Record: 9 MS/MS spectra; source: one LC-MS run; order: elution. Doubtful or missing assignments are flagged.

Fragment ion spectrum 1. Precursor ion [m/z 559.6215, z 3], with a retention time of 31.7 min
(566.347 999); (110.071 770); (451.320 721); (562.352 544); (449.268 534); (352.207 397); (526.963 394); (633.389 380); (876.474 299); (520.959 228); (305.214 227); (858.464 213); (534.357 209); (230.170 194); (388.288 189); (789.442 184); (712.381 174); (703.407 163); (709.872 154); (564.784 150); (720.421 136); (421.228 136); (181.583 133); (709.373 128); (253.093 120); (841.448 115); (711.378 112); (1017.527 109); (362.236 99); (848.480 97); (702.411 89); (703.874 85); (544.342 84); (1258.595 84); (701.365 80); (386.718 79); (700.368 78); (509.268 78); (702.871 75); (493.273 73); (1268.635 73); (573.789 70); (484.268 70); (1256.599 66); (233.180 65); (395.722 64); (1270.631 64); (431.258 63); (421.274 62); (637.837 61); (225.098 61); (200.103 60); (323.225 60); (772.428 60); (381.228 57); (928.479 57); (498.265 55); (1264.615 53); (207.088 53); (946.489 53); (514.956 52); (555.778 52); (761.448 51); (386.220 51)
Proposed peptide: [+304.2071]-GSIASS[+79.9663]SHDK[+304.2071], probability 50%; alternatively [+304.2071]-GSIASSS[+79.9663]HDK[+304.2071], probability 45%
The site of the modification is ambiguous.
Ions assigned, assuming the first: 110.071 = immonium H; 207.088 = internal SH-H2O; 225.098 = internal SH; 253.093 = internal HD; 305.214 = tag ion; 352.207 = y3++; 362.236 = b1; 386.718 = y4-H2O++; 395.722 = y4++; 421.274 = a2; 431.258 = b2-H2O; 449.268 = b2; 451.320 = y1; 509.268 = y7-H3PO4++; 526.963 = p-H3PO4+++; 534.357 = a3; 544.342 = b3-H2O; 562.352 = b3; 564.784 = b9-H3PO4++; 566.347 = y2; 633.389 = b4; 702.411 = b5-H2O; 703.407 = y3; 720.421 = b5; 772.428 = y4-H2O; 789.442 = b6-H3PO4; 876.474 = b7-H3PO4; 946.489 = y6-H3PO4; 1017.527 = y7-H3PO4

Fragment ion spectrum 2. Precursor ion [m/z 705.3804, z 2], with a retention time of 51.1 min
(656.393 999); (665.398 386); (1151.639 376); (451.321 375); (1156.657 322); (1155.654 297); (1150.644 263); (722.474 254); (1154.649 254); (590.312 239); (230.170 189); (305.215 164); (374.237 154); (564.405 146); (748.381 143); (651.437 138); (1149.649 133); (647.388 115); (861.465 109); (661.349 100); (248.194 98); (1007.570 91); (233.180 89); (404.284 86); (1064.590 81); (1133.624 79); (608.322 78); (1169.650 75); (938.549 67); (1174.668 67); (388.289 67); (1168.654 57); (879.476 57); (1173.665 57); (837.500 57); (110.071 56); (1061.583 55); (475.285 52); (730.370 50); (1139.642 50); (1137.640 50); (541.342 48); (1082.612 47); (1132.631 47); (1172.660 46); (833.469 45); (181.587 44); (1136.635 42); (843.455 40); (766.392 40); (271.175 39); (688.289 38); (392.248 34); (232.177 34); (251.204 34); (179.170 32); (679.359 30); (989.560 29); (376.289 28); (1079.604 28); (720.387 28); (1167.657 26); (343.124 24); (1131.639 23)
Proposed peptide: [+304.2071]-S[+79.9663]TDASLK[+304.2071], probability 90%; alternatively [+304.2071]-ST[+79.9663]DASLK[+304.2071], probability 5%
The site of the modification is ambiguous.
Modified residues: a TMTpro tag on the N-terminus, phosphorylation on S1 and a TMTpro tag on K7
Elemental formula: C45[13C]14H103N10[15N]4O22P
Intensity explained: 39%
Order taken from the database: none
Ions assigned, assuming the first: 305.215 = tag ion; 451.321 = y1; 475.285 = b2-H3PO4; 564.405 = y2; 590.312 = b3-H3PO4; 651.437 = y3; 656.393 = p-H3PO4++; 661.349 = b4-H3PO4; 688.289 = b3; 722.474 = y4; 748.381 = b5-H3PO4; 837.500 = y5; 861.465 = b6-H3PO4; 938.549 = y6

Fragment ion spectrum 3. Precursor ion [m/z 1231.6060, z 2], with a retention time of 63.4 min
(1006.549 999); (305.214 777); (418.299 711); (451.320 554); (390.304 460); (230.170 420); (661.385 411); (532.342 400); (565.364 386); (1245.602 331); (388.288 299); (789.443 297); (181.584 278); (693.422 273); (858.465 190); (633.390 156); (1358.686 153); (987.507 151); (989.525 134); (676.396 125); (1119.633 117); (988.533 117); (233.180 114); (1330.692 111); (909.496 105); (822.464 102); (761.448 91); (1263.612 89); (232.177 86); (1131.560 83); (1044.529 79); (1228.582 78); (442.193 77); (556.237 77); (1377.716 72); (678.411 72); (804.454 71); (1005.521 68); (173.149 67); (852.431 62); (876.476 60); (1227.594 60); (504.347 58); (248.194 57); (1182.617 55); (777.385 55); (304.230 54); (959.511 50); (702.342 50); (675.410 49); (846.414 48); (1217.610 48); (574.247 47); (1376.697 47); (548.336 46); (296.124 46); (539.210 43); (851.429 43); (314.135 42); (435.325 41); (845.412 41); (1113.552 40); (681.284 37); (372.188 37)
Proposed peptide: [+304.2071]-INEQSEGS[+79.9663]NLPSEQNK[+304.2071], probability 80%; alternatively [+304.2071]-INEQS[+79.9663]EGSNLPSEQNK[+304.2071], probability 20%
The site of the modification is ambiguous.
Ions assigned, assuming the first: 296.124 = internal PSE-H2O; 305.214 = tag ion; 314.135 = internal PSE; 390.304 = a1; 418.299 = b1; 442.193 = internal PSEQ; 451.320 = y1; 504.347 = a2; 532.342 = b2; 548.336 = y2-NH3; 556.237 = internal PSEQN; 565.364 = y2; 633.390 = a3; 661.385 = b3; 675.410 = y3-H2O; 676.396 = y3-NH3; 693.422 = y3; 761.448 = a4; 789.443 = b4; 804.454 = y4-H2O; 822.464 = y4; 852.431 = y13-H3PO4++; 858.465 = b5-H2O; 876.476 = b5; 909.496 = y5; 987.507 = b6-H2O; 988.533 = y6-H2O; 989.525 = y6-NH3; 1005.521 = b6; 1006.549 = y6; 1044.529 = b7-H2O; 1119.633 = y7; 1131.560 = b8-H3PO4; 1182.617 = p-H3PO4++; 1245.602 = b9-H3PO4; 1358.686 = b10-H3PO4

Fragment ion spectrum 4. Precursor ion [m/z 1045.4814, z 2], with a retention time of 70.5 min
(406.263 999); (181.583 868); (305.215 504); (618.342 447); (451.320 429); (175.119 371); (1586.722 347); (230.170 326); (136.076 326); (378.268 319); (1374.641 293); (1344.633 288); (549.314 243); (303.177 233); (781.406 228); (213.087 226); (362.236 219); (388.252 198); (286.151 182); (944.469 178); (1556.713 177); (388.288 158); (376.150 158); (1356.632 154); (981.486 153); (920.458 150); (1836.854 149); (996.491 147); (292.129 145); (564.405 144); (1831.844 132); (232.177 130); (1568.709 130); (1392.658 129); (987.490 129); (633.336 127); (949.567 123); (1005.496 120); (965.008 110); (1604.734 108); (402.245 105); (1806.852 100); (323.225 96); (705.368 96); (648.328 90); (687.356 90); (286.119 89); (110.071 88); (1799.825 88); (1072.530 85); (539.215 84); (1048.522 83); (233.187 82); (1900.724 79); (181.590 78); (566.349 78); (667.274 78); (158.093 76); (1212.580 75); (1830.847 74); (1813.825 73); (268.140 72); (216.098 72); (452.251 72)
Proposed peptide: [+304.2071]-TPDYYQSQS[+79.9663]SFVQR, probability 85%; alternatively [+304.2071]-TPDYYQS[+79.9663]QSSFVQR, probability 10%
The site of the modification is ambiguous.
Modified residues: a TMTpro tag on the N-terminus and phosphorylation on S9
Elemental formula: C83[13C]7H134N21[15N]2O32P
Intensity explained: 53%
Order taken from the database: P2-D3, S7-S10
Ions assigned, assuming the first: 136.076 = immonium Y; 158.093 = y1-NH3; 175.119 = y1; 213.087 = internal PD; 216.098 = internal QS; 286.151 = y2-NH3; 292.129 = internal YQ; 303.177 = y2; 305.215 = tag ion; 376.150 = internal PDY; 378.268 = a1; 402.245 = y3; 406.263 = b1; 539.215 = internal PDYY; 549.314 = y4; 618.342 = b3; 667.274 = internal PDYYQ; 705.368 = y6-H3PO4; 781.406 = b4; 920.458 = y8-H3PO4; 944.469 = b5; 996.491 = p-H3PO4++; 1048.522 = y9-H3PO4; 1072.530 = b6; 1356.632 = b9-H3PO4; 1374.641 = y11-H3PO4; 1586.722 = y13-H3PO4

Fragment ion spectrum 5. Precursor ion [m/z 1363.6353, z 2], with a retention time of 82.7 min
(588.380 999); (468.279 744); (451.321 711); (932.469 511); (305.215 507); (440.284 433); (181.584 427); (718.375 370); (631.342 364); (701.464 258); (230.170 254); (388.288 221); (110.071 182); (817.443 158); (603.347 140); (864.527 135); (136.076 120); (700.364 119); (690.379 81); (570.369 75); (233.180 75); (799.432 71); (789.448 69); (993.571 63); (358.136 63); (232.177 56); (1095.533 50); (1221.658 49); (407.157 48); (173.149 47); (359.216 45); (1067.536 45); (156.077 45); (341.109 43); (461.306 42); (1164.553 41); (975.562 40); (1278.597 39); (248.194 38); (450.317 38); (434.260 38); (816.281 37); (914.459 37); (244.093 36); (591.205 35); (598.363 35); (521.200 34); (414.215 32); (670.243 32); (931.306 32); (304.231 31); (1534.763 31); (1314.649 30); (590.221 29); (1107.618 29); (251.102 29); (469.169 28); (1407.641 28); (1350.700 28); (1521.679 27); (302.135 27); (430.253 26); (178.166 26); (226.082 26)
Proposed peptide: [+304.2071]-YYSVDYS[+79.9663]NENNEYIHK[+304.2071], probability 99%
Modified residues: a TMTpro tag on the N-terminus, phosphorylation on S7 and a TMTpro tag on K16
Elemental formula: C107[13C]14H175N24[15N]4O41P
Intensity explained: 80%
Order taken from the database: S7-N8
Ions assigned: 110.071 = immonium H; 136.076 = immonium Y; 226.082 = internal NE-H2O; 244.093 = internal NE; 251.102 = internal YS; 302.135 = internal SVD; 305.215 = tag ion; 358.136 = internal NEN; 407.157 = internal NEY; 414.215 = internal YIH; 440.284 = a1; 451.321 = y1; 468.279 = b1; 521.200 = internal NNEY; 570.369 = y2-H2O; 588.380 = y2; 603.347 = a2; 631.342 = b2; 690.379 = a3; 700.364 = b3-H2O; 701.464 = y3; 718.375 = b3; 789.448 = a4; 799.432 = b4-H2O; 817.443 = b4; 864.527 = y4; 914.459 = b5-H2O; 932.469 = b5; 975.562 = y5-H2O; 993.571 = y5; 1067.536 = a6; 1095.533 = b6; 1107.618 = y6; 1164.553 = b7-H3PO4; 1221.658 = y7; 1278.597 = b8-H3PO4; 1314.649 = p-H3PO4++; 1350.700 = y8; 1407.641 = b9-H3PO4; 1521.679 = b10-H3PO4

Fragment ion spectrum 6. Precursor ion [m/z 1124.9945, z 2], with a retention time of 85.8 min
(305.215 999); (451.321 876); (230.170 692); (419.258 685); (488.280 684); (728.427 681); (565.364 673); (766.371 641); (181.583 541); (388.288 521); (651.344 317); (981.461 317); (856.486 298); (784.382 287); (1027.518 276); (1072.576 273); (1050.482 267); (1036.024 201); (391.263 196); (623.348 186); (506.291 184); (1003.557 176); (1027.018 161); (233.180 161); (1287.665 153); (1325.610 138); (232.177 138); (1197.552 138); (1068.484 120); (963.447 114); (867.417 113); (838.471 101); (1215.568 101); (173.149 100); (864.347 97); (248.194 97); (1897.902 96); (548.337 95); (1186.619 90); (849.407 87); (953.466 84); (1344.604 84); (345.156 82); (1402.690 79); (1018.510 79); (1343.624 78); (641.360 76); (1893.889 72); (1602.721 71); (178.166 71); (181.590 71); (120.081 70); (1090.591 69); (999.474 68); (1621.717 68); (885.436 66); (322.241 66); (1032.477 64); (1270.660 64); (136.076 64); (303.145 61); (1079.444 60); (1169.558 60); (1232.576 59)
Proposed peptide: [+304.2071]-NS[+79.9663]YDTNS[+79.9663]FQYNK[+304.2071], probability 99%
Modified residues: a TMTpro tag on the N-terminus, phosphorylation on S2, phosphorylation on S7 and a TMTpro tag on K12
Elemental formula: C80[13C]14H141N19[15N]4O36P2
Intensity explained: 56%
Order taken from the database: S2-D4, T5-N6
Ions assigned: 120.081 = immonium F; 136.076 = immonium Y; 305.215 = tag ion; 391.263 = a1; 419.258 = b1; 451.321 = y1; 488.280 = b2-H3PO4; 548.337 = y2-NH3; 565.364 = y2; 651.344 = b3-H3PO4; 728.427 = y3; 766.371 = b4-H3PO4; 838.471 = y4-H2O; 856.486 = y4; 864.347 = b4; 867.417 = b5-H3PO4; 981.461 = b6-H3PO4; 1003.557 = y5; 1072.576 = y6-H3PO4; 1079.444 = b6; 1186.619 = y7-H3PO4; 1287.665 = y8-H3PO4; 1402.690 = y9-H3PO4

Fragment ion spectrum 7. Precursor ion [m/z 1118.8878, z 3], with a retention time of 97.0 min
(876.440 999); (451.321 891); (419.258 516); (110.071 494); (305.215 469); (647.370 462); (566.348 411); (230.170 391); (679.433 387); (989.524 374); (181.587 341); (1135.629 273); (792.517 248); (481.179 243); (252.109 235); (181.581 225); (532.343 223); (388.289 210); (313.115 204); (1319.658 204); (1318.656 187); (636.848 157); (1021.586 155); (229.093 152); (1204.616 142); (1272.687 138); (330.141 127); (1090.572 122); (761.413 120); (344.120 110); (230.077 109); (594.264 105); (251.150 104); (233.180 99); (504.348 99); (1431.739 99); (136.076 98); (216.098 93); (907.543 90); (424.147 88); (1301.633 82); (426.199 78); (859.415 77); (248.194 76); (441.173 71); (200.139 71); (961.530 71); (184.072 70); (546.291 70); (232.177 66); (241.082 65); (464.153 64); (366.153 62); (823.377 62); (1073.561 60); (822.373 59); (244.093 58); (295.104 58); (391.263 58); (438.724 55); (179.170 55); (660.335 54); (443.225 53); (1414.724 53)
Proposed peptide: [+304.2071]-NLDNDITNNIQS[+79.9663]DQIHNNDILDK[+304.2071], probability 99%
Modified residues: a TMTpro tag on the N-terminus, phosphorylation on S12 and a TMTpro tag on K23
Elemental formula: C125[13C]14H227N36[15N]4O53P
Intensity explained: 76%
Order taken from the database: Q11-I15
Ions assigned: 110.071 = immonium H; 216.098 = internal TN; 229.093 = internal NN; 230.077 = internal DN; 244.093 = internal DQ; 251.150 = internal IH; 252.109 = internal HN; 305.215 = tag ion; 330.141 = internal TNN; 344.120 = internal NND; 366.153 = internal HNN; 391.263 = a1; 419.258 = b1; 443.225 = internal ITNN; 451.321 = y1; 481.179 = internal HNND; 504.348 = a2; 532.343 = b2; 566.348 = y2; 636.848 = y8++; 647.370 = b3; 679.433 = y3; 761.413 = b4; 792.517 = y4; 859.415 = b5-NH3; 876.440 = b5; 907.543 = y5; 961.530 = a6; 989.524 = b6; 1021.586 = y6; 1090.572 = b7; 1135.629 = y7; 1204.616 = b8; 1272.687 = y8; 1301.633 = b9-NH3; 1318.656 = b9; 1319.658 = b9 iso1; 1414.724 = b10-NH3; 1431.739 = b10

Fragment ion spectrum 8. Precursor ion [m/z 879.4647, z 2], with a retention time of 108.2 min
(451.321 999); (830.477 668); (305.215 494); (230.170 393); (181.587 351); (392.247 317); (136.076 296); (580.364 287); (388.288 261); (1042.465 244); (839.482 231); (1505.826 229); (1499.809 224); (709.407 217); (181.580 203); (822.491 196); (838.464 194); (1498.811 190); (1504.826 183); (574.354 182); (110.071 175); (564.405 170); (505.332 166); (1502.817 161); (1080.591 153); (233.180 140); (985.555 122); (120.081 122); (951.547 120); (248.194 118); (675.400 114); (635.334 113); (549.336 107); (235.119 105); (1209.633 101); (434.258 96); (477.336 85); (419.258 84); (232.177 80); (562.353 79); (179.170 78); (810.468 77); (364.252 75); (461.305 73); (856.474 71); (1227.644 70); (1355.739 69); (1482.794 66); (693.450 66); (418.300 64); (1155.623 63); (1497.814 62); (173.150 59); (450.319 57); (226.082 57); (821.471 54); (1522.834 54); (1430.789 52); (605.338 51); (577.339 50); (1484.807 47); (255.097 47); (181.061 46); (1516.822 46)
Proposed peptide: [+304.2071]-SLS[+79.9663]TYLEEK[+304.2071], probability 90%; alternatively [+304.2071]-SLST[+79.9663]YLEEK[+304.2071], probability 10%
The site of the modification is ambiguous.
Modified residues: a TMTpro tag on the N-terminus, phosphorylation on S3 and a TMTpro tag on K9
Elemental formula: C63[13C]14H127N12[15N]4O27P
Intensity explained: 48%
Order taken from the database: S3-T4
Ions assigned, assuming the first: 136.076 = immonium Y; 305.215 = tag ion; 364.252 = a1; 392.247 = b1; 451.321 = y1; 477.336 = a2; 505.332 = b2; 562.353 = y2-H2O; 574.354 = b3-H3PO4; 580.364 = y2; 675.400 = b4-H3PO4; 709.407 = y3; 822.491 = y4; 830.477 = p-H3PO4++; 838.464 = b5-H3PO4; 951.547 = b6-H3PO4; 985.555 = y5; 1080.591 = b7-H3PO4; 1155.623 = y7-H3PO4; 1209.633 = b8-H3PO4

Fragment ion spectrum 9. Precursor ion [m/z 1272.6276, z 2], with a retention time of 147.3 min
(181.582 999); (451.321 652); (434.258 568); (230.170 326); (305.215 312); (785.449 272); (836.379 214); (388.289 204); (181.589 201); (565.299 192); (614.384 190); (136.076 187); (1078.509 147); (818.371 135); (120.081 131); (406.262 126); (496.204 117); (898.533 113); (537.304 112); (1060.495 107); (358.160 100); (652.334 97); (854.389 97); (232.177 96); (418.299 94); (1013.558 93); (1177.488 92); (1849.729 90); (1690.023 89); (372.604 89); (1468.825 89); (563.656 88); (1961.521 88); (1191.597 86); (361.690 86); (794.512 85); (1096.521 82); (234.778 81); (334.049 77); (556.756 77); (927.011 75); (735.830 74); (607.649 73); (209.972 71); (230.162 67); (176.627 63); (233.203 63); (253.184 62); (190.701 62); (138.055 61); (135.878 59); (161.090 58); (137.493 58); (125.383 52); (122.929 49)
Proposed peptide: [+304.2071]-EMSS[+79.9663]DIEIIEDIGNYK[+304.2071], probability 95%
Modified residues: a TMTpro tag on the N-terminus, phosphorylation on S4 and a TMTpro tag on K16
Elemental formula: C95[13C]14H177N20[15N]4O40PS
Intensity explained: 43%
Order taken from the database: S4-E10, G13-N14
Ions assigned: 136.076 = immonium Y; 305.215 = tag ion; 358.160 = internal DIE; 406.262 = a1; 434.258 = b1; 451.321 = y1; 537.304 = a2; 565.299 = b2; 614.384 = y2; 652.334 = b3; 785.449 = y4; 836.379 = b5-H3PO4; 898.533 = y5; 1013.558 = y6; 1078.509 = b7-H3PO4; 1191.597 = b8-H3PO4

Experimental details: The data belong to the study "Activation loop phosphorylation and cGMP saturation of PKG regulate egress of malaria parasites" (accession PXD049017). Organism(s): Plasmodium falciparum 3D7. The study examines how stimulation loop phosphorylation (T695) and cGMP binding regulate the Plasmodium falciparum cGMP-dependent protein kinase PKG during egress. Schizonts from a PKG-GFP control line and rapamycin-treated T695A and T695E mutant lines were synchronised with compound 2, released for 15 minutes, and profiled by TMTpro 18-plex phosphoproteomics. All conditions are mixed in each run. The sample: strain: 3D7; material: schizonts; treatment: compound 2 for 2 h then washout for 15 min; extract: phosphopeptides (SMOAC TiO2 and Fe-NTA), high pH reversed-phase fraction; tmt mix: PKG-GFP control, pkg T695A and pkg T695E lines (rapamycin treated), 3 biological x 2 technical replicates; fraction: 4. Digest: trypsin. Spectra were acquired by HCD fragmentation; the instrument was Orbitrap Eclipse.